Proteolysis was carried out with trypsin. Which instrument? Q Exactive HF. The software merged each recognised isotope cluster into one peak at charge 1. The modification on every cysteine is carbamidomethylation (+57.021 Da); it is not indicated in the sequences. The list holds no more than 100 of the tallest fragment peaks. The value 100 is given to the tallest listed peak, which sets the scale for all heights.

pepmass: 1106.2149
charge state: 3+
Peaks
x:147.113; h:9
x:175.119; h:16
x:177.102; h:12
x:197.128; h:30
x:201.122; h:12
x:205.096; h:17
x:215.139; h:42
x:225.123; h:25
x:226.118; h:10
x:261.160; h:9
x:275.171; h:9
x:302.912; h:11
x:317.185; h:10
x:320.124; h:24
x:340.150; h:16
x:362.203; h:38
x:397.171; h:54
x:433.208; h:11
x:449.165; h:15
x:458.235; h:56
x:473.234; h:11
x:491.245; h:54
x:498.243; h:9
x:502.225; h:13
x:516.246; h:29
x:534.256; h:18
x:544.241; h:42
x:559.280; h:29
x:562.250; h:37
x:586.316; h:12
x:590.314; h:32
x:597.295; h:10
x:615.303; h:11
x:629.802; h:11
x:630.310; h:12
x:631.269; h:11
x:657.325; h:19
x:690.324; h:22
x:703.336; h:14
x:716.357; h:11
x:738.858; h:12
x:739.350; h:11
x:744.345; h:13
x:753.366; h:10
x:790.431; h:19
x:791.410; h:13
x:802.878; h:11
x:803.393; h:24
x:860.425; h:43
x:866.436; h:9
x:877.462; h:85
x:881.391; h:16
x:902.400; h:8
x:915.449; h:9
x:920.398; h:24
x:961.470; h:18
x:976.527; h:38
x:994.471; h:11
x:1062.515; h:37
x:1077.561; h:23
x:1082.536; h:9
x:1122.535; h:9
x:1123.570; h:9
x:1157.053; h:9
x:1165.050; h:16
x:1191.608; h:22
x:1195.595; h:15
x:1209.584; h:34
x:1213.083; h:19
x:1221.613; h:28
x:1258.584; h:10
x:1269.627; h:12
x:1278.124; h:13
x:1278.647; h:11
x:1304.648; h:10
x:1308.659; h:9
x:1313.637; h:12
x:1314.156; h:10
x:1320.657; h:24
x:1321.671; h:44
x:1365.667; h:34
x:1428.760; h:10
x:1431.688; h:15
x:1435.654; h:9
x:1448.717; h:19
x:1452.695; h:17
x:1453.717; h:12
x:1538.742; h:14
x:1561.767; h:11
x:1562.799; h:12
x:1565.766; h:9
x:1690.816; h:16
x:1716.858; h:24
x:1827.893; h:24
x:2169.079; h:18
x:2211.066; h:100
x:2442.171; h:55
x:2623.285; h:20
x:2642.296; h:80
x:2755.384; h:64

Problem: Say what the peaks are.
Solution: 147.113 -> y1, 275.171 -> y2, 362.203 -> y3, 491.245 -> y4, 590.314 -> y5, 790.431 -> y7, 877.462 -> y8, 976.527 -> y9, 1077.561 -> y10, 1191.608 -> y11, 1320.657 -> y12, 1448.717 -> y13, 1690.816 -> y15, 1827.893 -> y16, 2169.079 -> y19, 1165.050 -> y20^2+, 2442.171 -> y21, 1221.613 -> y21^2+, 1278.124 -> y22^2+, 2642.296 -> y23, 1321.671 -> y23^2+, 2755.384 -> y24, 562.250 -> b5, 473.234 -> y4-H2O, 860.425 -> y8-NH3, 1431.688 -> y13-NH3, 716.357 -> y13-NH3^2+, 1213.083 -> y21-NH3^2+, 1269.627 -> y22-NH3^2+, 225.123 -> b2-H2O, 340.150 -> b3-H2O, 397.171 -> b4-H2O, 544.241 -> b5-H2O, 657.325 -> b6-H2O, 744.345 -> b7-H2O, 215.139 -> a2, 534.256 -> a5, 177.102 -> int GF-CO, 201.122 -> int LS, 205.096 -> int GF, 261.160 -> int FL, 320.124 -> int DGF, 433.208 -> int IDGF

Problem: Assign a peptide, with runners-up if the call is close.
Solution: {"EIDGFLSILCNNLHELQENTVSSLVESQK": "99%"}

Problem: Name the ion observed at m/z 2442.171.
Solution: The ion y21 gives the peak at m/z 2442.171; it corresponds to the last 21 residues (LCNNLHELQENTVSSLVESQK), charge 1+.

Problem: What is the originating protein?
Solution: Kinesin-like protein KIF11 (LOC113839111, A0A9J7HDL4), residues 674 to 702.